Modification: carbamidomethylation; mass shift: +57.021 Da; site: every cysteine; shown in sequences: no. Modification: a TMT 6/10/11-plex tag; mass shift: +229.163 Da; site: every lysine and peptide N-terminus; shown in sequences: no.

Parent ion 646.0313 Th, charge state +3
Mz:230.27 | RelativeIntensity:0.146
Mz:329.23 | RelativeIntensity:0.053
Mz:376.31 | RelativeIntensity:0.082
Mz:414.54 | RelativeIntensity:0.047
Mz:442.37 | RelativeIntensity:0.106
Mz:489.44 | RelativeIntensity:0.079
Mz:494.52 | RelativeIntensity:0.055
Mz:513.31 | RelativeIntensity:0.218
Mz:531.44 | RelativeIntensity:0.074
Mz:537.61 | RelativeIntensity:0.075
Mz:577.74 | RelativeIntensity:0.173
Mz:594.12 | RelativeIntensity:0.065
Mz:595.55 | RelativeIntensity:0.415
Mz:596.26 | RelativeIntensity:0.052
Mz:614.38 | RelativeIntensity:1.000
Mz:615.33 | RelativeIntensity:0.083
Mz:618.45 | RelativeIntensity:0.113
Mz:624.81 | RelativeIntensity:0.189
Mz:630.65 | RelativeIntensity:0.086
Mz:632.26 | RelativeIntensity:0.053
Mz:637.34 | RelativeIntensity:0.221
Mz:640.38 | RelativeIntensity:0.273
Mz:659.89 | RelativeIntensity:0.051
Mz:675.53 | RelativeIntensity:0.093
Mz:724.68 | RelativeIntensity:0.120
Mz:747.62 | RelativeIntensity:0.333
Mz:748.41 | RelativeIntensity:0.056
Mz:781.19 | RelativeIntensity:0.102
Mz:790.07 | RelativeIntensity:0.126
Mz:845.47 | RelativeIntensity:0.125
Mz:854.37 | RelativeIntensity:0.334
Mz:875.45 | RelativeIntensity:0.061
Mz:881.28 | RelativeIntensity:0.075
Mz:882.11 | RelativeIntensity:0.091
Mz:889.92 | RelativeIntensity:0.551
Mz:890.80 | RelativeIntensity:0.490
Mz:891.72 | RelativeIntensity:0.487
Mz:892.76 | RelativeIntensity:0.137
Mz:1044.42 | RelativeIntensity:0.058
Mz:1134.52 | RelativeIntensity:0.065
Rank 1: QNNMKDEEIK
Confidence: 99%
Monoisotopic mass: 1935.0704 Da; Matched intensity: 24%; Cleavages seen: 5 of 9; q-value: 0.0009; From protein: Isoform 3 of Kinesin-like protein KIF1B (KIF1B, O60333-3); Location: 836-845; Taxon: Homo sapiens; Observed mass: 1935.072 Da; Order not shown by the fragments: N2-D6
Identified fragments: y1 (376.31) | y2 (489.44) | b6 2+ (595.55) | y3 (618.45) | p-H2O 3+ (640.38) | b7 2+ (659.89) | y4 (747.62) | b9 2+ or y9-H2O 2+ (781.19) | y9 2+ (790.07) | y5-NH3 (845.47)

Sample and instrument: Sample organism: Homo sapiens. Conditions of this sample: fraction: 17. The peptides result from digestion with trypsin. Instrument = Orbitrap Fusion Lumos; fragmentation = CID. Fragment m/z values are accurate only to about 0.5.